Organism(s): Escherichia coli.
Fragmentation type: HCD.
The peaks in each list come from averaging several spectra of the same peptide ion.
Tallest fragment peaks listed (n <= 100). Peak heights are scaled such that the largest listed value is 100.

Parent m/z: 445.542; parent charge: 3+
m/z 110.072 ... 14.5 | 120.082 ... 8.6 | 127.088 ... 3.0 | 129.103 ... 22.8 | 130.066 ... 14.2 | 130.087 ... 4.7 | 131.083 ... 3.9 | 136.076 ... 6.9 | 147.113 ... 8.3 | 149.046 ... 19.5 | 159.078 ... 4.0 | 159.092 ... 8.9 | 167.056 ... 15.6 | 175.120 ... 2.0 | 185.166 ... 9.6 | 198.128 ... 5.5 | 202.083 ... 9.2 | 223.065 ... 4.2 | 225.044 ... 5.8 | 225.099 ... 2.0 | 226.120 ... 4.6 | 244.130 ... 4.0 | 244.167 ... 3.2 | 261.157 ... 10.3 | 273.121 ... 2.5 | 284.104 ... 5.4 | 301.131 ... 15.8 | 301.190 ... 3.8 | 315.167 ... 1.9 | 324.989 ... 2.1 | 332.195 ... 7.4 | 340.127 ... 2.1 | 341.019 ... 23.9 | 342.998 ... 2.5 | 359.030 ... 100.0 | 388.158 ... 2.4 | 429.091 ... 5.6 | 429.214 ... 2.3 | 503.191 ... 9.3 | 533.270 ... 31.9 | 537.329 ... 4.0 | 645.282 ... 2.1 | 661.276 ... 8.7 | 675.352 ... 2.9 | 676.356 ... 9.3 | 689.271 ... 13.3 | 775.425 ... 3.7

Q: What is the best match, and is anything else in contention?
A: YHSDWISNANK - very strong, 99%

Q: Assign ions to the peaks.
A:
110.072 imm H
129.103 y1-H2O
130.087 y1-NH3
131.083 y2++
136.076 imm Y
147.113 y1
159.092 imm W
244.130 y2-NH3
261.157 y2
273.121 int SNA
301.131 b2
315.167 y3-NH3
332.195 y3
340.127 int HSD
429.214 y4-NH3
503.191 b4
533.270 y5
661.276 a5
689.271 b5

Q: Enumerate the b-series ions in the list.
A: b2, b4 and b5.

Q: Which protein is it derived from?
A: HTH-type transcriptional regulator MalT (malT, P06993), residues 644 to 654.